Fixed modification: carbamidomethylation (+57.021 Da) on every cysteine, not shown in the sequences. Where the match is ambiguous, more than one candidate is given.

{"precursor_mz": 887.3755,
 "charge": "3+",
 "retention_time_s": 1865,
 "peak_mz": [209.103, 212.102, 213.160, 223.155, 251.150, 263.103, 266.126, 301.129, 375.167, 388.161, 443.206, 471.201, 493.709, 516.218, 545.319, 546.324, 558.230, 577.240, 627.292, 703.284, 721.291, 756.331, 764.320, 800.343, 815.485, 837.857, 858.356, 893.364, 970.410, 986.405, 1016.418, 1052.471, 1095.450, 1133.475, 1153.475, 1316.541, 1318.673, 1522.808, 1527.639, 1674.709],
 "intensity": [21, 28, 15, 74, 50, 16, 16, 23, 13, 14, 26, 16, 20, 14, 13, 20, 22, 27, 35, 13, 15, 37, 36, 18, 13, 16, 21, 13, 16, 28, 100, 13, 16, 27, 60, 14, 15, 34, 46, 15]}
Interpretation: FDAHSYHQFPNYHEMESAYMR, firm, 99%
Formula: C119H158N32O35S2 | Theoretical neutral mass: 2659.1009 Da | Share of listed intensity explained: 74% | Bond coverage: 12 of 20 | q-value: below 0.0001 | Source protein: Elongation factor 1 delta (EmuJ_000517100, A0A068Y6R4) | Protein's organism: Echinococcus multilocularis | Precursor neutral mass: 2659.105 Da
Fragment annotation:
209.10: int. AH
212.10: int. PN
263.10: b2
266.13: int. HQ
301.13: int. YH
375.17: int. PNY
388.16: int. HSY
443.21: a4
471.20: b4
493.71: b8^2+
516.22: int. SYHQ
558.23: b5
577.24: y9^2+
627.29: y5
703.28: b6-H2O
721.29: b6
756.33: y6
764.32: y12^2+
837.86: y13^2+
858.36: b7
893.36: y14-NH3^2+
970.41: y15^2+
986.41: b8
1016.42: y8
1095.45: y17^2+
1133.48: b9
1153.48: y9
1316.54: y10
1527.64: y12
1674.71: y13

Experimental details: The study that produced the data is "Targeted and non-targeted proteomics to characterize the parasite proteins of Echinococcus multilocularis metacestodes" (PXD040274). Species: Echinococcus multilocularis. Conditions of this sample: material: metacestode vesicle tissue; method: nanoLC C18, Q Exactive, data-dependent label-free. Cleavage enzyme: trypsin. How were the ions fragmented? By HCD.